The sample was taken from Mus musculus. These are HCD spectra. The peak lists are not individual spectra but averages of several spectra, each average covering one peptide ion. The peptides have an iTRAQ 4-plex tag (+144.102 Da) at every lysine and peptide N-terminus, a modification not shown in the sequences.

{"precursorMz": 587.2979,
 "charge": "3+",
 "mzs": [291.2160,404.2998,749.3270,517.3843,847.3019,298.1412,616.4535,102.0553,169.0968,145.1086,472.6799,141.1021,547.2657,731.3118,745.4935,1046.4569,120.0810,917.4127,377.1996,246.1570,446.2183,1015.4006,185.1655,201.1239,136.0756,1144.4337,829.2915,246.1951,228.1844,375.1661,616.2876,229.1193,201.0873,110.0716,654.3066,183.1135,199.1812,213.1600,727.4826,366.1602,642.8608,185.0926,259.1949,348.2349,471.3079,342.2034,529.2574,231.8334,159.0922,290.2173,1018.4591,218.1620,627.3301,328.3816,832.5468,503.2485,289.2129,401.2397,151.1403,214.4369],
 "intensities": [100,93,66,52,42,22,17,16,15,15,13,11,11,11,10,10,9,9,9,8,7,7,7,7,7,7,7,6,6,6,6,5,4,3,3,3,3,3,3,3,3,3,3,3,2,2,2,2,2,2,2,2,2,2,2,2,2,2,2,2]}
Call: TMS(ph)TSDPAEVLIK
Est. probability: 70%
Alternatives: TMSTS(ph)DPAEVLIK (15%); TMST(ph)SDPAEVLIK (15%)
These differ only in where the modification sits.
Source protein: Protein LYRIC (Mtdh, Q80WJ7)
Peaks accounted for under the best match:
| m/z | ion |
|---|---|
| 102.0553 | imm E |
| 141.1021 | internal PA-28 |
| 145.1086 | intact tag |
| 169.0968 | internal PA |
| 185.1655 | internal VL-28 |
| 201.0873 | internal AE |
| 201.1239 | internal EV-28 |
| 213.1600 | internal VL |
| 218.1620 | a(1) |
| 229.1193 | internal EV |
| 246.1570 | b(1) |
| 259.1949 | y(3)(2+) |
| 291.2160 | y(1) |
| 298.1412 | internal PAE |
| 342.2034 | internal EVL |
| 377.1996 | b(2) |
| 404.2998 | y(2) |
| 446.2183 | b(3)-98 |
| 517.3843 | y(3) |
| 547.2657 | b(4)-98 |
| 616.4535 | y(4) |
| 727.4826 | y(5)-18 |
| 745.4935 | y(5) |
| 749.3270 | b(6)-98 |
| 829.2915 | b(6)-18 |
| 847.3019 | b(6) |
| 917.4127 | b(8)-98 |
| 1015.4006 | b(8) |
| 1046.4569 | b(9)-98 |
| 1144.4337 | b(9) |